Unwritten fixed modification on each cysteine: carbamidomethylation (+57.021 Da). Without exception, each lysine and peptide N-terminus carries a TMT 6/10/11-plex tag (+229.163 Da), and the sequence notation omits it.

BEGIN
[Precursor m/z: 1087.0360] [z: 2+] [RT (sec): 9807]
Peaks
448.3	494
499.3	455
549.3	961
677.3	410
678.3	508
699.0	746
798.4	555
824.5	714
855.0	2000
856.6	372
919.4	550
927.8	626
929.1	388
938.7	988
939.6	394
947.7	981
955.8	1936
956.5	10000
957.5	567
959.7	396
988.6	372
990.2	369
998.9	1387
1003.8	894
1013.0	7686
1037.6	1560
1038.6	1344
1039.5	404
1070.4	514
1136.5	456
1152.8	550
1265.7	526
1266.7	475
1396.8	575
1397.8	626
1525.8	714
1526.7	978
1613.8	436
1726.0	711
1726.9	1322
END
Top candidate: YGVGAFNVNNMESLQGIM
Match confidence: probable, 90%
Modified residues: only the fixed ones | Chemical formula: C92[13C]4H150N23[15N]O29S2 | Calculated monoisotopic mass: 2172.0547 Da | Intensity explained: 21% | Source protein: fructose-bisphosphate aldolase (FBA, A0SNW9) | Protein positions: 18-35 | Taxon: Paratrimastix pyriformis | Neutral mass: 2172.057 Da | Peptide ends: one end was not made by the enzyme | Order not fixed by the main ion series: Y1-V3, G4-A5, S13-L14, Q15-M18
Peak labels:
448.3: y4
549.3: b3
677.3: b5
824.5: b6
938.7: b7
939.6: b7 13C
1037.6: b8
1136.5: y10
1265.7: b10
1266.7: b10 13C
1396.8: b11
1397.8: b11 13C
1525.8: b12
1726.0: b14

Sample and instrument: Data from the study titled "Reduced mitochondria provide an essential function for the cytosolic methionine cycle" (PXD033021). The origin of the sample is Paratrimastix pyriformis. Differential centrifugation fractions (9 pellets plus cytosol); SP3 trypsin digestion; TMT10plex labelling; pooled and high-pH reversed-phase fractionated into 8 fractions; nanoLC on 50 cm EASY-Spray column, Orbitrap Fusion SPS-MS3. Recorded for this sample: material: cells; tmt channels: differential centrifugation subcellular fractions (LOPIT). Digestion enzyme: trypsin. Spectra from Orbitrap Fusion, fragmentation method CID. MS2 resolution: low (0.5 m/z tolerance).